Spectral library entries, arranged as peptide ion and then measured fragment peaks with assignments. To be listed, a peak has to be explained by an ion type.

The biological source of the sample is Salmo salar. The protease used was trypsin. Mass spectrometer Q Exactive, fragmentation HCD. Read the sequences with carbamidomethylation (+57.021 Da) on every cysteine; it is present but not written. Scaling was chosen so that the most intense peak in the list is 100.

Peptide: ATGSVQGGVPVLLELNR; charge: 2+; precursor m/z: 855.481
155.082 5 b2-H2O
175.119 6 y1
212.102 6 b3-H2O
228.135 6 int(VQ)
299.134 13 b4-H2O
398.201 9 b5-H2O
402.245 9 y3
531.296 7 y4
757.456 8 y6
953.582 100 y8
1109.658 13 y10
1166.690 67 y11
1276.737 9 y12-H2O
1294.753 31 y12
Certainty: confident